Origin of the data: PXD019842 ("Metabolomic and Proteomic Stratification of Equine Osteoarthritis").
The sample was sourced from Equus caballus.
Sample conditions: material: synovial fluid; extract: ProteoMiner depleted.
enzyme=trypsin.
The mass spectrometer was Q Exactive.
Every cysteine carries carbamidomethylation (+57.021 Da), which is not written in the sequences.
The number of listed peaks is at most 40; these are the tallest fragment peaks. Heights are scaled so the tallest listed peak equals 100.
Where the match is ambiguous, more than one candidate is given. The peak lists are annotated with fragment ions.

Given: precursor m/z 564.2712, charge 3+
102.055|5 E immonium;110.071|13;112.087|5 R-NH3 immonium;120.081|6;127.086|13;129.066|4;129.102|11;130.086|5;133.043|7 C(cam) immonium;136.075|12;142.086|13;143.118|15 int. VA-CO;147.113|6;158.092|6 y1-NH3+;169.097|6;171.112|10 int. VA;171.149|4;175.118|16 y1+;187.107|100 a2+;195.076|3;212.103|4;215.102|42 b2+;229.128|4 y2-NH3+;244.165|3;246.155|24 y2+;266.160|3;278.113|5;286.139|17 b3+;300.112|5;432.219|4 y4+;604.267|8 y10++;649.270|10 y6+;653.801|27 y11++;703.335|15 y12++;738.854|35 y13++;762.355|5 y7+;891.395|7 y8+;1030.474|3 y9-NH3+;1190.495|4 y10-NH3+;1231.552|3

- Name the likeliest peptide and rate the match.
  DVAVVCRELGCGEAR, confident

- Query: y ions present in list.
  y1, y2, y4, y6, y7, y8, y10, y11, y12 and y13.

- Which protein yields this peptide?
  CD5 molecule like (CD5L, A0A9L0TP99), residues 99 to 113.

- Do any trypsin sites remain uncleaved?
  1 found, after R7.

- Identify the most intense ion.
  The peak at m/z 187.107 is the ion a2+, which here means the first 2 residues (DV), charge 1+, minus CO.